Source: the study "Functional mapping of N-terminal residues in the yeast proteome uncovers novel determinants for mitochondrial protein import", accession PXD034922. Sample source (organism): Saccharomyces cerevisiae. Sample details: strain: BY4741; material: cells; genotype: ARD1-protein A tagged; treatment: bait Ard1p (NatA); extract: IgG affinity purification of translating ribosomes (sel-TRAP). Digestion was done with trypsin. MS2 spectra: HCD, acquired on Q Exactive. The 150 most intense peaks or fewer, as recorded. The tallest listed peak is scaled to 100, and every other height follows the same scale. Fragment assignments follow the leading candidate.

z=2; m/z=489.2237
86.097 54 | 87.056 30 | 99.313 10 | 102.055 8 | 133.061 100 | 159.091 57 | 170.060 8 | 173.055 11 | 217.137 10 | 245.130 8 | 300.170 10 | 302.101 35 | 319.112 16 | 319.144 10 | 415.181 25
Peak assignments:
- imm L/I, 86.097
- imm N, 87.056
- imm E, 102.055
- y1, 133.061
- imm W, 159.091
- b2, 173.055
- internal-IM-CO, 217.137
- internal-IM, 245.130
- internal-LW, 300.170
- b3, 302.101
- y2, 319.144
- b4, 415.181
Top candidate: DGEIMLWN (prob. 98%)
Theoretical neutral mass: 976.4324 Da | Matched intensity: 91% | Backbone bonds with an ion: 5 of 7 | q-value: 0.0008 | Protein match: Small ribosomal subunit protein RACK1 (ASC1, P38011) | Residues: 217-224 | Taxon: Saccharomyces cerevisiae | Measured neutral mass: 976.433 Da